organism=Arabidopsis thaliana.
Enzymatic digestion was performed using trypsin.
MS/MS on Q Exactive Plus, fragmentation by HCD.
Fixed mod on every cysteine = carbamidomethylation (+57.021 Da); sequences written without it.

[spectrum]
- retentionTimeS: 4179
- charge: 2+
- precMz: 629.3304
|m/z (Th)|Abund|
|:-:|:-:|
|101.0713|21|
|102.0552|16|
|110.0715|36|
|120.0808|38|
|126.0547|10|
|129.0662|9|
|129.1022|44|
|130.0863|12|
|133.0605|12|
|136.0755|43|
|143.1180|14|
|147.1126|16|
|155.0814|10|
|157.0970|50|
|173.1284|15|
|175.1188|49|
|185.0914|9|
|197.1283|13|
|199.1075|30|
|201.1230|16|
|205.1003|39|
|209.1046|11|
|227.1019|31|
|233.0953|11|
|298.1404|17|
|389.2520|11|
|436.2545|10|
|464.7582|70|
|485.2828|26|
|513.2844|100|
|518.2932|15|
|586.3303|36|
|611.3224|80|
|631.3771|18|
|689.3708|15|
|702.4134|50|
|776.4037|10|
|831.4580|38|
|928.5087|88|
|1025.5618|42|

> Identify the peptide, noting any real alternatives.
TMPPEALEITR
Chance of being right: 99%

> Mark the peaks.
175.1188 [y1]; 389.2520 [y3]; 518.2932 [y4]; 631.3771 [y5]; 702.4134 [y6]; 831.4580 [y7]; 928.5087 [y8]; 464.7582 [y8^2]; 1025.5618 [y9]; 513.2844 [y9^2]; 233.0953 [b2]; 205.1003 [a2]; 199.1075 [int PE-28]; 227.1019 [int PE]; 298.1404 [int PEA]; 102.0552 [imm. E]